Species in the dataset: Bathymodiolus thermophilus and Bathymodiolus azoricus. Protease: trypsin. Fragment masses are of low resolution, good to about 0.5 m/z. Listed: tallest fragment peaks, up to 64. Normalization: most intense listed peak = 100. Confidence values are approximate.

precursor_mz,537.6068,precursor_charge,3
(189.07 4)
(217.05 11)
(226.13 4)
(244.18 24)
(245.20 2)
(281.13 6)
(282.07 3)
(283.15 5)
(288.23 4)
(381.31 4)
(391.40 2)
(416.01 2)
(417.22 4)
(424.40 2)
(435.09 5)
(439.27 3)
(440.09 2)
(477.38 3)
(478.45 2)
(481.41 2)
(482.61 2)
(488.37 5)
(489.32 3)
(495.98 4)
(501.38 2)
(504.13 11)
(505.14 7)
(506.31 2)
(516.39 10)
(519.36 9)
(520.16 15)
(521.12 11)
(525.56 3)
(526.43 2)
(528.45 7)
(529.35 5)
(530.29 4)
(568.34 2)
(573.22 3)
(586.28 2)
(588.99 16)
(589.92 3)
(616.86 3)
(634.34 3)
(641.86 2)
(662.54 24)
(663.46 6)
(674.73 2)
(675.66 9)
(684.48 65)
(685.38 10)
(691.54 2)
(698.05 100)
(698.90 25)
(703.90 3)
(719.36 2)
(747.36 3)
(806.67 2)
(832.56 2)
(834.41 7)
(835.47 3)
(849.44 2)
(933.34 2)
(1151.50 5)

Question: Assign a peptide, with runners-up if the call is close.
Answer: SEAFVSLDQFKDPK (98%)

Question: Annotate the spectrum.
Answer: 189.07 (a2) | 217.05 (b2) | 226.13 (y2-H2O) | 244.18 (y2) | 288.23 (b3) | 435.09 (b4) | 439.27 (y7²⁺) | 495.98 (y8²⁺) | 516.39 (b5-H2O) | 588.99 (y10²⁺) | 634.34 (y5) | 662.54 (y11²⁺) | 675.66 (b12-H2O²⁺ or b12-NH3²⁺) | 684.48 (b12²⁺) | 698.05 (y12²⁺) | 849.44 (b8)

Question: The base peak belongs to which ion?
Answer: The signal at m/z 698.05 corresponds to y12²⁺, namely the last 12 residues (AFVSLDQFKDPK), charge 2+.